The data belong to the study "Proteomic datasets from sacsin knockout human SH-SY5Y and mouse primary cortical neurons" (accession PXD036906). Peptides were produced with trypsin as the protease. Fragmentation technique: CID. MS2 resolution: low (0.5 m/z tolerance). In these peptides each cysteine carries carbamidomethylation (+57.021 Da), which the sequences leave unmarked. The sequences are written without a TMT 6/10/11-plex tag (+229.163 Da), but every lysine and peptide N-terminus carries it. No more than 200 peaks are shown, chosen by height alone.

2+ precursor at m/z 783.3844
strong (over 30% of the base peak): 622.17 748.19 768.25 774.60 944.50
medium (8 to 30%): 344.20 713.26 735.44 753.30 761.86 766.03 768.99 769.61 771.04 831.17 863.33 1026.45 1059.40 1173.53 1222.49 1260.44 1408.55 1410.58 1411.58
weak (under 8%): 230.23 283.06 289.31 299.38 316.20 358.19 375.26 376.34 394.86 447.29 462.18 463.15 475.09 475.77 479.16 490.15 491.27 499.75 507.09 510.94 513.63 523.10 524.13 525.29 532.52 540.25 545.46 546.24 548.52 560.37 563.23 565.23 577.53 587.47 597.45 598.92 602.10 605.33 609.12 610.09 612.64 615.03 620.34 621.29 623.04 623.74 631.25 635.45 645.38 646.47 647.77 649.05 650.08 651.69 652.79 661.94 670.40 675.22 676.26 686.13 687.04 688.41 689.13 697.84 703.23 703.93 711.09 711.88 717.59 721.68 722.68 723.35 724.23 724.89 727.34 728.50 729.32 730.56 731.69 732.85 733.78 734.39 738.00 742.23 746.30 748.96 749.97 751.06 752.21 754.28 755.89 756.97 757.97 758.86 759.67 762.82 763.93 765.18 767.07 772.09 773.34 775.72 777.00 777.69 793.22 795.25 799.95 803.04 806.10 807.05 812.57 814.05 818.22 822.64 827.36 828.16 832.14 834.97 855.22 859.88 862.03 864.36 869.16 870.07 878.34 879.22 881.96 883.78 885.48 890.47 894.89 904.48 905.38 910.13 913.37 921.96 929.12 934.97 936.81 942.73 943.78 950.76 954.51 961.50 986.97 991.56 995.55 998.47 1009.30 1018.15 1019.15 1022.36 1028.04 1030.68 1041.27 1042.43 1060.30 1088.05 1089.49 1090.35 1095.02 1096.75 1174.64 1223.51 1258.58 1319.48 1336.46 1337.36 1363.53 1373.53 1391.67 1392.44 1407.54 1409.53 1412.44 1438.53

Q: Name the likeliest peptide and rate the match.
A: NYDIQYFSMR
How sure: firm, 99%
Also possible: none

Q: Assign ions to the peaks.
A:
316.20 a1
344.20 b1
479.16 a2
507.09 b2
540.25 y4
605.33 b3-NH3
622.17 b3
623.04 b3 isotope
703.23 y5
735.44 b4
774.60 precursor-H2O 2+
831.17 y6
832.14 y6 isotope
863.33 b5
864.36 b5 isotope
944.50 y7
1026.45 b6
1042.43 y8-NH3
1059.40 y8
1060.30 y8 isotope
1173.53 b7
1174.64 b7 isotope
1222.49 y9
1223.51 y9 isotope
1260.44 b8
1373.53 b9-H2O
1391.67 b9